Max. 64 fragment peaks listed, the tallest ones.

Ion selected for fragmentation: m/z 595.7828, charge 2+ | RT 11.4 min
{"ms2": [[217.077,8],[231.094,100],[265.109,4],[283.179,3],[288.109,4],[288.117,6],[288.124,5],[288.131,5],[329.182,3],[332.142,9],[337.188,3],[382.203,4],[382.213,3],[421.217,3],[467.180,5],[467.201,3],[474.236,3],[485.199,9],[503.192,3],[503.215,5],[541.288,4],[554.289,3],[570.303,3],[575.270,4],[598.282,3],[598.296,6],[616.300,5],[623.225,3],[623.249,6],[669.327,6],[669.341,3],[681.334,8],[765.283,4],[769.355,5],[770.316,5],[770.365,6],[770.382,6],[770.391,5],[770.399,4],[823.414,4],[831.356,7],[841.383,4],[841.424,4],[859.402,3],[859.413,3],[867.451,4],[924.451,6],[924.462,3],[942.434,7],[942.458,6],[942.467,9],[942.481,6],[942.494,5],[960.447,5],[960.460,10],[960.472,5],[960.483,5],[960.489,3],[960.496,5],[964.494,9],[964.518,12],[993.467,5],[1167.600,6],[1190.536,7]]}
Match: TDAAGSIATATPD (prob. 90%)
PTMs: none
Chemical formula: C48H79N13O22
Precursor error: +4.0 ppm
Explained intensity: 42%
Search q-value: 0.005
Protein's organism: Homo sapiens
Precursor neutral mass: 1189.551 Da
Residues whose order the peaks leave open: T1-A3, A4-S6, A8-A10, P12-D13
Fragment matches:
231.094	y2
288.117	b3
329.182	internal AGSI
332.142	y3
485.199	b6-H2O
503.215	b6
575.270	y6
598.282	b7-H2O
616.300	b7
669.327	b8-H2O
770.365	b9-H2O
859.413	b10
942.458	b11-H2O
960.460	b11

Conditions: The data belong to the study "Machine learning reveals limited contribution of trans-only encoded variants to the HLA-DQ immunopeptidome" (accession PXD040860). The specimen is from Homo sapiens. Conditions of this sample: run type: fraction series; strain: IHW09090; material: HLA-homozygous B lymphoblastoid cells; medium: RPMI with 15% fetal bovine serum and sodium pyruvate; extract: HLA-DQ-bound peptides (SPVL3 antibody affinity eluate); fraction: RP-HPLC fraction 16. The spectra come from peptides that were not subjected to protease digestion. Instrument for these spectra: TripleTOF 5600.